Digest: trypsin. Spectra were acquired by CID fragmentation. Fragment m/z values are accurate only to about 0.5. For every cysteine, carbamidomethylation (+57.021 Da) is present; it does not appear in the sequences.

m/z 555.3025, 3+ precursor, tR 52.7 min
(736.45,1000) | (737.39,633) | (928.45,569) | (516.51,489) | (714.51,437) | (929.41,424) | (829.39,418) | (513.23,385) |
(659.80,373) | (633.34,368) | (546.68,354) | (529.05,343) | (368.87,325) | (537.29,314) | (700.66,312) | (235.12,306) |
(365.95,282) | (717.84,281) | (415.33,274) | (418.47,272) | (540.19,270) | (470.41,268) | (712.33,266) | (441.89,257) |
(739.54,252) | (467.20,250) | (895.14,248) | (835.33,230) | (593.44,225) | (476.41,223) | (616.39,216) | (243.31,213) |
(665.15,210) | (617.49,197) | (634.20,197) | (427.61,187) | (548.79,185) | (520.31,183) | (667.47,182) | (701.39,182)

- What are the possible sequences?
  DRPTYPVVPVHLDR, 0.99

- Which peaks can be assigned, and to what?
  y6 736.45
b8 928.45
y9++ 516.51
b8 13C 929.41
b7 829.39
b9++ 513.23
b5 633.34
y6++ or b3 368.87
b6++ 365.95
b7++ 415.33
y7++ 418.47
y4 540.19
b6-H2O 712.33
y7 835.33
b5 13C 634.20

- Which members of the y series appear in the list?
  y4, y6, y7 and y9.